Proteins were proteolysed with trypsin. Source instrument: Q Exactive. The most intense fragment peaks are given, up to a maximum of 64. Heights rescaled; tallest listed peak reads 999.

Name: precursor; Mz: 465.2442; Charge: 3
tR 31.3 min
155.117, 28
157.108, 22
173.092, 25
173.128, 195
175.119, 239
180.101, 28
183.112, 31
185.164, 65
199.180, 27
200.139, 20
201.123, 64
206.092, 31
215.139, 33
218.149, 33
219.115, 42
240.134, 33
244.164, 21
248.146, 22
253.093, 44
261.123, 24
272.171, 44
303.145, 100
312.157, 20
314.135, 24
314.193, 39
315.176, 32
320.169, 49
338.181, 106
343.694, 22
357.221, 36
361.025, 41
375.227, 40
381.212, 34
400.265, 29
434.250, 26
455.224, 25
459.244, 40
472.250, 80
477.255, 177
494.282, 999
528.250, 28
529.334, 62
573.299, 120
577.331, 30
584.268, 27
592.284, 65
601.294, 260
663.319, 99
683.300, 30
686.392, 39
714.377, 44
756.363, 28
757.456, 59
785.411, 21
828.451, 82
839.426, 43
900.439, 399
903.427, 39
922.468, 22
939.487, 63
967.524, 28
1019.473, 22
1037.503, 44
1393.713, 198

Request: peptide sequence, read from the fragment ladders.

Precursor (3+) at m/z 465.2442: neutral mass 1392.711 Da.

y series read C-terminus first; origin at water plus a proton (19.018):
y1 175.119: +156.101 = R
y3 494.282: +319.163 = possibly R + Y (order not shown)
y 922.468: +428.186 = a gap (residues unknown)
y 1037.503: +115.035 = D
End of the y ladder to MH+: 356.22 = a gap (residues unknown)

The b-ion series, read from the N-terminus, with a start of 1.007 (one proton):
b2 201.123: +200.116 = possibly L/I + S, or T + V (order not shown)
b3 357.221: +156.098 = R
b4 472.250: +115.029 = D
b5 601.294: +129.044 = E
b6 714.377: +113.083 = L/I
b7 785.411: +71.034 = A
b8 900.439: +115.028 = D
The last b ion falls 475.27 short of MH+ minus water, which corresponds to a gap (residues unknown)

Partial sequence: {200.116}RDELAD{319.163}R. Read L as L or I.

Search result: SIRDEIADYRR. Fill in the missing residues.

- SI: calculated 200.116, observed 200.116
- YR: calculated 319.164, observed 319.163
Total: 1392.711 Da calculated, 1392.711 Da from the precursor.

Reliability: 99%
What each peak is: 157.108 [y1-18], 173.128 [a2], 175.119 [y1], 183.112 [b2-18], 201.123 [b2], 314.193 [y2-17], 320.169 [internal-YR], 357.221 [b3], 455.224 [b4-17], 459.244 [precursor-18^3], 472.250 [b4], 477.255 [y3-17], 494.282 [y3], 573.299 [a5], 584.268 [b5-17], 592.284 [y4-17], 601.294 [b5], 663.319 [y5-17], 714.377 [b6], 785.411 [b7], 900.439 [b8], 922.468 [y7], 1037.503 [y8], 1393.713 [precursor]